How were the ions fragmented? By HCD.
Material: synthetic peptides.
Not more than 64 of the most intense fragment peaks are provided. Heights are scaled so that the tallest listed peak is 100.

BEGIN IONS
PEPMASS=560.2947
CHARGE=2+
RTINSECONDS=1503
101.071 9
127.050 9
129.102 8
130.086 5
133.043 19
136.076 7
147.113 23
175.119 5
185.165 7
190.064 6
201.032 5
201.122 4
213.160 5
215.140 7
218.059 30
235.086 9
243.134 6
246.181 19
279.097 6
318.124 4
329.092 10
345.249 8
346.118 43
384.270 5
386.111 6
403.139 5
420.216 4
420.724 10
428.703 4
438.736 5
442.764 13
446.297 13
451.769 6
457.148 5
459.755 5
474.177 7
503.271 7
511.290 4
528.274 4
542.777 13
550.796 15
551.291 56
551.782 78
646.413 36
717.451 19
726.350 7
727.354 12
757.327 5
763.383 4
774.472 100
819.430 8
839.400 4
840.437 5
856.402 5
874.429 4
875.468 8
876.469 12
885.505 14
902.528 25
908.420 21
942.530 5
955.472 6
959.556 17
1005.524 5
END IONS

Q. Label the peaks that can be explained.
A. y_1 147.113; y_2 246.181; y_3 345.249; y_4 446.297; y_6 646.413; y_7 717.451; y_8 774.472; y_9 902.528; y_9^2+ 451.769; y_10 959.556; b_2 218.059; b_3 346.118; b_4 403.139; b_5 474.177; y_1-H2O 129.102; y_1-NH3 130.086; y_9-NH3 885.505; y_9-H2O^2+ 442.764; y_10-NH3 942.530; b_3-NH3 329.092; b_4-NH3 386.111; b_5-NH3 457.148; b_8-H2O 757.327; b_9-H2O 856.402; b_10-H2O 955.472; a_1 133.043; a_2 190.064; a_3 318.124; prec-H2O^2+ 551.291; prec-NH3^2+ 551.782; SL internal 201.122; LT internal 215.140; imm. Q 101.071

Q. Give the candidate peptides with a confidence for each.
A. C(+57.02)GQGASLTVVK - confident, 99%

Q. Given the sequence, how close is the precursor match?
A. The calculated m/z equals 560.2950; accordingly, the error equals -0.5 ppm.

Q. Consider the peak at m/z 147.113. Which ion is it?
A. Identity of m/z 147.113: y_1 - the last residue (K), charge 1+.

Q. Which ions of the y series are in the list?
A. y1, y2, y3, y4, y6, y7, y8, y9 and y10.

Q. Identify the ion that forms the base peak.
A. The ion y_8 gives the peak at m/z 774.472; it corresponds to the last 8 residues (GASLTVVK), charge 1+.